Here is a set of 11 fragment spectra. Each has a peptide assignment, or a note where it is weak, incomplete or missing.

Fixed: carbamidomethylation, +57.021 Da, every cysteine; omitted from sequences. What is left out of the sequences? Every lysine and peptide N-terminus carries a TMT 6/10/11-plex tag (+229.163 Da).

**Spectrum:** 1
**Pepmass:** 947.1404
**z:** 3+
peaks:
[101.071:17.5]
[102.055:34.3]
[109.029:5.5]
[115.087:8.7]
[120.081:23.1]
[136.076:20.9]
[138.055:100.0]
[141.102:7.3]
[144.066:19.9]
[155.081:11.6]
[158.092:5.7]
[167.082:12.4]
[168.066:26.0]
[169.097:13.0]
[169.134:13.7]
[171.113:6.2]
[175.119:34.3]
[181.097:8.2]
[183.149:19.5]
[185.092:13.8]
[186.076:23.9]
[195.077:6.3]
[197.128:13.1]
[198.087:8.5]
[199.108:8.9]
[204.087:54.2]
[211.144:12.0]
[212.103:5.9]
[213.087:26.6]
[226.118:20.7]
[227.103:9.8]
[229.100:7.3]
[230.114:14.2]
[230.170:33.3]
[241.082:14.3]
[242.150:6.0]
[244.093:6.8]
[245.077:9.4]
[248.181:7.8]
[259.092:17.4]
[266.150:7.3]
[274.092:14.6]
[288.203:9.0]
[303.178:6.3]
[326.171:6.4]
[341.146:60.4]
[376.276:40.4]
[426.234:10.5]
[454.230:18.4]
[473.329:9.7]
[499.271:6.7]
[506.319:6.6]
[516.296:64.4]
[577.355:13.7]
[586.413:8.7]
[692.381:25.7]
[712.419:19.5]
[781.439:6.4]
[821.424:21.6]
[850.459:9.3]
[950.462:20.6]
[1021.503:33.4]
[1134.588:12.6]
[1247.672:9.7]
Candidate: FSLDEEAILPDQIVCS(+79.97)PVPMLR via the M+1 peak
Estimated probability: 0.99
Theoretical neutral mass: 2837.3947 Da
Matched intensity: 41%
Backbone bonds with an ion: 11 of 21
From protein: 5'-3' exoribonuclease 2 (XRN2, Q9H0D6)
Residues: 722-743
Taxon: Homo sapiens
Assignments:
y(4) 516.296
internal PDQ 341.146
imm E 102.055
y(1) 175.119
b(7) 1021.503
tag ion 230.170
b(4) 692.381
imm F 120.081
b(5) 821.424
b(6) 950.462
y(6) 712.419
internal LPDQ 454.230
imm Q 101.071
b(3) 577.355
b(8) 1134.588
b(9) 1247.672
y(2) 288.203
y(4)-NH3 499.271
y(7)-H3PO4 781.439
internal LPD 326.171
y(1)-NH3 158.092

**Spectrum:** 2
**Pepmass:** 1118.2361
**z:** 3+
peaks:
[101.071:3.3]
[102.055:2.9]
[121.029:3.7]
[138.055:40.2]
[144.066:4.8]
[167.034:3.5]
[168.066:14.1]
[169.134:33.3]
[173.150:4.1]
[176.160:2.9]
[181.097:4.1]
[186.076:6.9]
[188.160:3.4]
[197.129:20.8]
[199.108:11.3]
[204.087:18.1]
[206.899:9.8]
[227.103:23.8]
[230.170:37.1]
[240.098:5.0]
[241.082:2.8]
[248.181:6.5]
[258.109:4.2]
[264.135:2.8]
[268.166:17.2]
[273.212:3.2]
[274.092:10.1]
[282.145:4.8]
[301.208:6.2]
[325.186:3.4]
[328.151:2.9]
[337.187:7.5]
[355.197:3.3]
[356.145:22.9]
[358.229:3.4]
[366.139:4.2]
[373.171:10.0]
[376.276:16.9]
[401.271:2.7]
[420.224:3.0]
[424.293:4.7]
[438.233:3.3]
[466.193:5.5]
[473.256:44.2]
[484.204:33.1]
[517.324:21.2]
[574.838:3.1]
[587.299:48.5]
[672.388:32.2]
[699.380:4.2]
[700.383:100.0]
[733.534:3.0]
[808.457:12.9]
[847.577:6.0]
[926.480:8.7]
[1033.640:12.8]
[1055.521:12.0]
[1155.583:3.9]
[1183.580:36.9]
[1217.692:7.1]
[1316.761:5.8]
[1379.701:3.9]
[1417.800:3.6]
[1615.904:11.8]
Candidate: unidentified

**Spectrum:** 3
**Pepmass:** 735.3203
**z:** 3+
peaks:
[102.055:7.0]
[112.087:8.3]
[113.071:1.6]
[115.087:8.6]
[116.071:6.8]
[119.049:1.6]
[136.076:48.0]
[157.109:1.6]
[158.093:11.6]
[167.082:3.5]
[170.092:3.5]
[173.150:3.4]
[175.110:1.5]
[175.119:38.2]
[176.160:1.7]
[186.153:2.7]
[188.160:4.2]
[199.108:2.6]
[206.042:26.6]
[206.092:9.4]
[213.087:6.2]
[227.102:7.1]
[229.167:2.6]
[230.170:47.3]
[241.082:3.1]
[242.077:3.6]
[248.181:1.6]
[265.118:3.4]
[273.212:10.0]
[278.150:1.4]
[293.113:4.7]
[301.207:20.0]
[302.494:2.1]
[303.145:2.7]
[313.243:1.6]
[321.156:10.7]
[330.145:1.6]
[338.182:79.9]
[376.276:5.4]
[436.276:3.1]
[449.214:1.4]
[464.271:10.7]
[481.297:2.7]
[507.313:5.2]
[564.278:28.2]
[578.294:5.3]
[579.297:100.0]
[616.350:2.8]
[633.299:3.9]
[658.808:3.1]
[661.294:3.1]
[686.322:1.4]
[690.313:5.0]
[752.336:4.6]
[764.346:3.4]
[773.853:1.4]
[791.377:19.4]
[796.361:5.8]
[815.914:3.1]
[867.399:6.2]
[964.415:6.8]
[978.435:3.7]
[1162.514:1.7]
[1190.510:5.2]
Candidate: AYDPDYERAYS(+79.97)PEYR
Estimated probability: 0.99
Theoretical neutral mass: 2202.9462 Da
Matched intensity: 76%
Backbone bonds with an ion: 7 of 14
From protein: Tight junction protein 2 (TJP2, Q9UDY2)
Residues: 256-270
Taxon: Homo sapiens
Assignments:
b(3) 579.297
y(2) 338.182
imm Y 136.076
tag ion 230.170
y(1) 175.119
y(4) 564.278
b(1) 301.207
b(5) 791.377
y(1)-NH3 158.093
y(2)-NH3 321.156
b(2) 464.271
a(1) 273.212
imm R-NH3 112.087
internal PE 227.102
imm E 102.055
y(7)-H3PO4 867.399
internal DP 213.087
y(6)-H3PO4 796.361
internal YE 293.113
y(5)-H3PO4 633.299
y(12)-H3PO4^2 764.346
internal YE-CO 265.118
a(2) 436.276
internal PDYER 661.294
internal PE-CO 199.108
y(1)-H2O 157.109
y(3)-H2O 449.214

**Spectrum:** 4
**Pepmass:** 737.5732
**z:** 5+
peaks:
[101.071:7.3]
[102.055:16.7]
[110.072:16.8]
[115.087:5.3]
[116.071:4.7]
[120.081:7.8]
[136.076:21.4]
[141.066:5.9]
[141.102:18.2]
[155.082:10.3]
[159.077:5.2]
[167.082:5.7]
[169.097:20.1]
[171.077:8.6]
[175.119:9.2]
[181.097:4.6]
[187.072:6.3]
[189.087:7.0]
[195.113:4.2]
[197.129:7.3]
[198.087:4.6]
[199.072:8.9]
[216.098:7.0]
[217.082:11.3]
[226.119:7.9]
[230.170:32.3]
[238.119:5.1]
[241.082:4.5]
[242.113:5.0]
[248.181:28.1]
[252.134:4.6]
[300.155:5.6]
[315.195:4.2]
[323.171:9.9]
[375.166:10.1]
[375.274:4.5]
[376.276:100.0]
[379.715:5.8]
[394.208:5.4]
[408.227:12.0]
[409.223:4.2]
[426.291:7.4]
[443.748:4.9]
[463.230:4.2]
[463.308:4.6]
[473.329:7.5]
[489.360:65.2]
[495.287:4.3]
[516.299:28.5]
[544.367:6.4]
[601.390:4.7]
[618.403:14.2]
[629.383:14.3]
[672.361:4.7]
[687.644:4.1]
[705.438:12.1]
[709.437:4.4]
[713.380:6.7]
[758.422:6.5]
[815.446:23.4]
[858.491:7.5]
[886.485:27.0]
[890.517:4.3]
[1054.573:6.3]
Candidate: unassigned

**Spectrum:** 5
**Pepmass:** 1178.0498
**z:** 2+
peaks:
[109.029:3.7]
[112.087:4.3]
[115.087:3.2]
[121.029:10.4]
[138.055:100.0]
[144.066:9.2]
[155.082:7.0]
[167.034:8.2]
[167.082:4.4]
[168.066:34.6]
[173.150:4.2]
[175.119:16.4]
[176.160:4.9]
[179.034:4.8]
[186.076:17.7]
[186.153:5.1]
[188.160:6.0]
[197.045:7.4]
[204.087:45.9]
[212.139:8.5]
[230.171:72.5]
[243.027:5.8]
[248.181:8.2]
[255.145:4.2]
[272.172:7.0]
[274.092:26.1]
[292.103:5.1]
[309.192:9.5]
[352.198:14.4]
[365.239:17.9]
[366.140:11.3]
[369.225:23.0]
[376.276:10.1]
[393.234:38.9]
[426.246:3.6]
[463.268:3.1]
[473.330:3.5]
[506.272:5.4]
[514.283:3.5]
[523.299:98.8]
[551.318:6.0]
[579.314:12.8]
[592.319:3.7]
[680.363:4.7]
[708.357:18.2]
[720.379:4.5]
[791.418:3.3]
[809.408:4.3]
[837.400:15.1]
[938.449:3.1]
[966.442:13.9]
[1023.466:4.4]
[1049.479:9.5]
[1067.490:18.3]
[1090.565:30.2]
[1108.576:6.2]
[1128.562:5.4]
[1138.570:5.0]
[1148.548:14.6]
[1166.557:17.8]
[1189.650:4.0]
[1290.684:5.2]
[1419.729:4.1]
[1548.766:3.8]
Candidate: no peptide assigned

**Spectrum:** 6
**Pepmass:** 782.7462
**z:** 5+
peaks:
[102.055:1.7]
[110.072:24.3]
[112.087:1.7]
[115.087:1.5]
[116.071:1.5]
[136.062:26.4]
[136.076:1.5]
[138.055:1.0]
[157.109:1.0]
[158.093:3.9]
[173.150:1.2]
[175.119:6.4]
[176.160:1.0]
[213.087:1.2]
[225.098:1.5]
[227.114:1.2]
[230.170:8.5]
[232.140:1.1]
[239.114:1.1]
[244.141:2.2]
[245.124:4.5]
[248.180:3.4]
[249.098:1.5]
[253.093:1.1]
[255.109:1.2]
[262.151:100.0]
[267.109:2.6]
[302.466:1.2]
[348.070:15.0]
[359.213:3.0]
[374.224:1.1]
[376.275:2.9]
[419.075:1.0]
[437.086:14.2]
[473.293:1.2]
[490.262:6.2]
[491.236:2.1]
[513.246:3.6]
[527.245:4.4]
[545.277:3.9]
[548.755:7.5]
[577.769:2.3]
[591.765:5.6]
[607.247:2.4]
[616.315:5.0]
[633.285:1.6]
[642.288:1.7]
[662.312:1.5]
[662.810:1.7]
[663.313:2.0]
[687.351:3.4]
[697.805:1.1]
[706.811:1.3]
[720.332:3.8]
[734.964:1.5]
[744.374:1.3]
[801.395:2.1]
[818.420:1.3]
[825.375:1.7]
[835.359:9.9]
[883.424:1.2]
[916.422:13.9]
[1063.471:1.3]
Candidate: none found

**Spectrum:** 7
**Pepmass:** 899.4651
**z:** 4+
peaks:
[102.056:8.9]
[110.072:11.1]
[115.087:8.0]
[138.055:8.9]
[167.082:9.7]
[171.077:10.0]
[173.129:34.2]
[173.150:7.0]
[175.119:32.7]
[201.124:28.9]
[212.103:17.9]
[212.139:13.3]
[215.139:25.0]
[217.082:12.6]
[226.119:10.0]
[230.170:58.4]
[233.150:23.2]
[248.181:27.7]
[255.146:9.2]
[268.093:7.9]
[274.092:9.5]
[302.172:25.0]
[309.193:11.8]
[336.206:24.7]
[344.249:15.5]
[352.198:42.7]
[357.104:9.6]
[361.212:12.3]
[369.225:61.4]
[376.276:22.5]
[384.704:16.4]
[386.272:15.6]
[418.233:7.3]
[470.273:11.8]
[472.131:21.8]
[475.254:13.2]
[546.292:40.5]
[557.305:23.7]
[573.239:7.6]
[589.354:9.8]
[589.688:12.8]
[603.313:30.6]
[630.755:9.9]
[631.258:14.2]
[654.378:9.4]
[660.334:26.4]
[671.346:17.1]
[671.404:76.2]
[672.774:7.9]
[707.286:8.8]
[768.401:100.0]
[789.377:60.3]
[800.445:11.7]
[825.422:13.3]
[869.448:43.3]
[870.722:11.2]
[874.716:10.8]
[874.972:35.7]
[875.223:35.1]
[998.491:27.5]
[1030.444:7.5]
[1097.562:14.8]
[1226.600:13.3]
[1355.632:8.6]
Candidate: no reliable match

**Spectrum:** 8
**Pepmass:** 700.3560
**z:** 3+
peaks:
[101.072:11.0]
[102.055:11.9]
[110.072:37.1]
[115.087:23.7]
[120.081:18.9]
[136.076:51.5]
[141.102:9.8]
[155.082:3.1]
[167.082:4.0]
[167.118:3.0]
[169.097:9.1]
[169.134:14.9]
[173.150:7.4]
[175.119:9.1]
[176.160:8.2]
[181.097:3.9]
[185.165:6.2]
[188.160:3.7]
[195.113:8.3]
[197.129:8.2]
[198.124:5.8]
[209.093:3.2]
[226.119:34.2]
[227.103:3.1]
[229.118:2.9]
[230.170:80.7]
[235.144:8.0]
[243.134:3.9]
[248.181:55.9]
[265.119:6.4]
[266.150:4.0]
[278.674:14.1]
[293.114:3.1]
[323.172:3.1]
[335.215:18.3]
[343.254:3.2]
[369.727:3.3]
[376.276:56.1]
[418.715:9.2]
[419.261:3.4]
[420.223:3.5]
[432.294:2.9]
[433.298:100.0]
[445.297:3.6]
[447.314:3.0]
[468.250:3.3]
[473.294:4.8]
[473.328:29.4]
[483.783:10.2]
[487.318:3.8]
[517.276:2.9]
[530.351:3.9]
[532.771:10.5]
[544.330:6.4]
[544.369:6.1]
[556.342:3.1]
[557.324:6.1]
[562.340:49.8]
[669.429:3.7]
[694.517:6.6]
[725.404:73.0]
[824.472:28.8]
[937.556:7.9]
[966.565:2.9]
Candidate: TRS(+79.97)LS(+79.97)VEIVYEGK
Estimated probability: 0.95
Theoretical neutral mass: 2098.0518 Da
Matched intensity: 58%
Backbone bonds with an ion: 7 of 12
From protein: E3 ubiquitin-protein ligase Topors (TOPORS, Q9NS56)
Residues: 862-874
Taxon: Homo sapiens
Assignments:
y(2) 433.298
tag ion 230.170
y(4) 725.404
y(1) 376.276
imm Y 136.076
y(3) 562.340
y(5) 824.472
b(4)-H3PO4^2 335.215
b(3)-H3PO4^2 278.674
imm E 102.055
b(7)-H3PO4^2 532.771
b(5)-H3PO4^2 418.715
y(6) 937.556
internal YE-CO 265.119
y(3)-H2O 544.330
internal EI 243.134
b(2) 487.318
b(4)-H3PO4 669.429
b(6)-H3PO4^2 468.250
b(3)-H3PO4 556.342
internal YE 293.114
internal VE 229.118

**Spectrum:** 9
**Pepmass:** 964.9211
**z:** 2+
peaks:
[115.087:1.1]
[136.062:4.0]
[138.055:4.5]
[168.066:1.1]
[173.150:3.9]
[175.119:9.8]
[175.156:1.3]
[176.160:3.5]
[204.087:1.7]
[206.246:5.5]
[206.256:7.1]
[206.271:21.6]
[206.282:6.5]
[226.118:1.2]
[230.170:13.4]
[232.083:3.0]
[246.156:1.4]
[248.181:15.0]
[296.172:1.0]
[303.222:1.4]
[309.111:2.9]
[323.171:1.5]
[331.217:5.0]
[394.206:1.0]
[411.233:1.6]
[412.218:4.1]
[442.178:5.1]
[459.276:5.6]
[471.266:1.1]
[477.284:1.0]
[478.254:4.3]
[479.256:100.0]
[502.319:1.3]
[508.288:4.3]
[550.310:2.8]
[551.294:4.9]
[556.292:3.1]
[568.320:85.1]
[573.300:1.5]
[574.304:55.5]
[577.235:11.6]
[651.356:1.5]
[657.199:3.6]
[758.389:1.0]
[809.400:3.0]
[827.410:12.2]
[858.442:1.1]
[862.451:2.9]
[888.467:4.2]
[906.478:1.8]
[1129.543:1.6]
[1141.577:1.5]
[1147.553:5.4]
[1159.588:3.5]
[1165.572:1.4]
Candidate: TQDPSS(+79.97)PGTT(+79.97)PPQAR
Estimated probability: 0.90
Theoretical neutral mass: 1927.8281 Da
Matched intensity: 45%
Backbone bonds with an ion: 8 of 14
From protein: Chromatin assembly factor 1 subunit B (CHAF1B, Q13112)
Residues: 424-438
Taxon: Homo sapiens
Assignments:
y(5) 568.320
b(3) 574.304
tag ion 230.170
b(6)-H3PO4 827.410
y(1) 175.119
b(2) 459.276
b(1) 331.217
y(5)-NH3 551.294
b(3)-H2O 556.292
y(9)-H3PO4 906.478
internal PPQ 323.171
y(6)-H3PO4 651.356
a(1) 303.222
y(2) 246.156
internal PQ 226.118
y(4) 471.266
internal PPQA 394.206
b(5) 758.389

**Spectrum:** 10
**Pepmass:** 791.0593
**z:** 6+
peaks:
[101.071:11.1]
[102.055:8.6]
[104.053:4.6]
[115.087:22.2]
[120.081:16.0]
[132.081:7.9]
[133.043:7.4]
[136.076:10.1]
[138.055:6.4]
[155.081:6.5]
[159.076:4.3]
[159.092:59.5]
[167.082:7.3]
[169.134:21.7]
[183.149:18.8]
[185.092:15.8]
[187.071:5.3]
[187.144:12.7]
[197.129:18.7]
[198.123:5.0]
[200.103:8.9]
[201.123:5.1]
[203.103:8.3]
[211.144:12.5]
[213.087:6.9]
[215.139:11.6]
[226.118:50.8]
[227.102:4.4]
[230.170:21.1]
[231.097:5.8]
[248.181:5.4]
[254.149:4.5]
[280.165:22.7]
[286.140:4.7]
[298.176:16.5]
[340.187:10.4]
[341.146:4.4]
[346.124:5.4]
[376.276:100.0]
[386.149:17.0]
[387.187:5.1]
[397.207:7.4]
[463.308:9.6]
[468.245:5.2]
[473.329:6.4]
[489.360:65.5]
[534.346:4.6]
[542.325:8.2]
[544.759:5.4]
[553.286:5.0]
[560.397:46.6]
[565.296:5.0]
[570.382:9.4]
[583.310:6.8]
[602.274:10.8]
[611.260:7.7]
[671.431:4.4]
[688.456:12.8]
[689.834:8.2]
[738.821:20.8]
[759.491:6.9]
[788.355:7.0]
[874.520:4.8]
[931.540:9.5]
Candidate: not identified

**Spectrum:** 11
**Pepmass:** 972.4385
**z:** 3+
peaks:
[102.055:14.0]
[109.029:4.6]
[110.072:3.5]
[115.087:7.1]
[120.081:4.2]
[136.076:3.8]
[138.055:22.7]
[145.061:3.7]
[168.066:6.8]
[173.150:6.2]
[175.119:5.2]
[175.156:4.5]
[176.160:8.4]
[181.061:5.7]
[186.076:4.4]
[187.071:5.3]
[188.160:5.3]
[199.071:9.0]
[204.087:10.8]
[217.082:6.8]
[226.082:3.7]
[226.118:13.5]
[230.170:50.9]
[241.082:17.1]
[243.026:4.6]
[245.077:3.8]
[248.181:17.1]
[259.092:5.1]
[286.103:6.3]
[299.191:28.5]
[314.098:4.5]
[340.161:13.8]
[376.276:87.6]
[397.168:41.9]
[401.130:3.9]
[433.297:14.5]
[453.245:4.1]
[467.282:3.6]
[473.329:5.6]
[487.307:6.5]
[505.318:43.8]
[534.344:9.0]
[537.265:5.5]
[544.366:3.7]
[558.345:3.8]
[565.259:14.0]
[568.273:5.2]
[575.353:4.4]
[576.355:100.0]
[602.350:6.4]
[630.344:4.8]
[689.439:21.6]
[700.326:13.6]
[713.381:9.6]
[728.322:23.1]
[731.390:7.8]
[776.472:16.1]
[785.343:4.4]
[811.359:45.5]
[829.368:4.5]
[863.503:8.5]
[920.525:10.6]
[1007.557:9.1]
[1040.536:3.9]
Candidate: S(+79.97)PAYTPQNLDS(+79.97)ESESGSSIAEK
Estimated probability: 0.45
Runners-up: S(+79.97)PAYTPQNLDSES(+79.97)ESGSSIAEK (0.35); S(+79.97)PAYT(+79.97)PQNLDSESESGSSIAEK (0.10)
The doubt is over which residue is modified.
From protein: Mediator of RNA polymerase II transcription subunit 1 (MED1, Q15648)
Residues: 1453-1474
Taxon: Homo sapiens
Assignments, taking the likeliest candidate:
y(3) 576.355
y(1) 376.276
tag ion 230.170
b(5)-H2O 811.359
y(2) 505.318
b(1) 397.168
b(4) 728.322
y(4) 689.439
y(5) 776.472
imm E 102.055
b(3) 565.259
internal PQN 340.161
a(4) 700.326
internal PQ 226.118
y(7) 920.525
y(8) 1007.557
internal ES-H2O 199.071
y(6) 863.503
b(5)-H3PO4 731.390
internal ES 217.082
y(2)-H2O 487.307
a(3) 537.265
internal PQNLD 568.273
b(4)-H3PO4 630.344
b(5) 829.368
internal PQNL 453.245
imm Y 136.076
y(3)-H2O 558.345
internal SG 145.061
b(3)-H3PO4 467.282

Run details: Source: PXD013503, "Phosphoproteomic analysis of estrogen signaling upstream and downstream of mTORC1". Organism: Homo sapiens. MS instrument: Q Exactive.